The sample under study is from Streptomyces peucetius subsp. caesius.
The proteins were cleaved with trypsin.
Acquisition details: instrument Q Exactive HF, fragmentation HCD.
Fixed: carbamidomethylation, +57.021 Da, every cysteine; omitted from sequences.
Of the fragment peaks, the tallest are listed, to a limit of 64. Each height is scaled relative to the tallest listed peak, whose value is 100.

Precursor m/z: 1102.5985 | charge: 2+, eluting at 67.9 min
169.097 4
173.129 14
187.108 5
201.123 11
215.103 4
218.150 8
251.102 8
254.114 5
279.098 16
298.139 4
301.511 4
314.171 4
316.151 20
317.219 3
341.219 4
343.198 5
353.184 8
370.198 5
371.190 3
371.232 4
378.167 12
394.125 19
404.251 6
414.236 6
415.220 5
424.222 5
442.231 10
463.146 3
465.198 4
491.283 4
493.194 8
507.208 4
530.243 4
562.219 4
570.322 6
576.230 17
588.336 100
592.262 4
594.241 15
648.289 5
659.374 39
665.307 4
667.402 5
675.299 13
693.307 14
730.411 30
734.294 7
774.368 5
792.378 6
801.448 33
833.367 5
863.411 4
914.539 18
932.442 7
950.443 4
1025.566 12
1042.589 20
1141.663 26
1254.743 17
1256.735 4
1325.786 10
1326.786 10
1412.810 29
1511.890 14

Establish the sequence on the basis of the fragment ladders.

Charge 2+ and m/z 1102.5985 put the neutral mass of the precursor at 2203.182 Da.

y ions, from the C-terminus, starting at water plus a proton (19.018):
y2 218.150: +199.132 = tentatively A + K, order unknown
y3 317.219: +99.069 = V
y4 404.251: +87.032 = S
y5 491.283: +87.032 = S
y6 588.336: +97.053 = P
y7 659.374: +71.038 = A
y8 730.411: +71.037 = A
y9 801.448: +71.037 = A
y10 914.539: +113.091 = L/I
y11 1042.589: +128.050 = Q
y12 1141.663: +99.074 = V
y13 1254.743: +113.080 = L/I
y14 1325.786: +71.043 = A
y15 1412.810: +87.024 = S
y16 1511.890: +99.080 = V
From the last y ion to the intact peptide (MH+): 692.30 = a gap (residues unknown)

b ladder, read from the N-terminal end, beginning with a proton (1.007):
b2 201.123: +200.116 = tentatively L/I + S, or T + V, order unknown
b3 316.151: +115.028 = D
b5 594.241: +278.090 = tentatively D + Y, or F + M, or M + M(+15.99), order unknown
b6 693.307: +99.066 = V
b7 792.378: +99.071 = V
b9 950.443: +158.065 = tentatively A + S, or G + T, order unknown

These steps get as far as (200.116 Da)D(278.090 Da)VVSALVQLAAAPSSV(199.132 Da), leaving the gaps open. L stands for leucine or isoleucine, which have the same mass.

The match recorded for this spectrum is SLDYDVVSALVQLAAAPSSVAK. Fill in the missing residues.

200.116 Da is SL, whose residues add up to 200.116.
278.090 Da is YD, whose residues add up to 278.090.
199.132 Da is AK, whose residues add up to 199.132.
Calculated mass 2203.174 Da; observed 2203.182 Da.

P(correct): 99%
Assignments: 588.34 y6; 659.37 y7; 801.45 y9; 730.41 y8; 1412.81 y15; 1141.66 y12; 316.15 b3; 1042.59 y11; 394.13 internal DYD; 914.54 y10; 1254.74 y13; 576.23 b5-H2O; 279.10 internal DY; 594.24 b5; 693.31 b6; 1511.89 y16; 173.13 a2; 675.30 b6-H2O; 1025.57 y11-NH3; 378.17 internal YDV; 201.12 b2; 1326.79 y14+i; 442.23 internal PSSVA; 1325.79 y14; 493.19 internal DYDV; 251.10 internal DY-CO; 218.15 y2; 932.44 b9-H2O; 404.25 y4; 792.38 b7; 570.32 y6-H2O; 187.11 internal VS; 774.37 b7-H2O; 507.21 internal LDYD; 215.10 internal DV; 950.44 b9; 298.14 b3-H2O; 371.23 internal VSAL; 169.10 internal AP; 314.17 internal DVV; 491.28 y5; 341.22 internal LVQ; 317.22 y3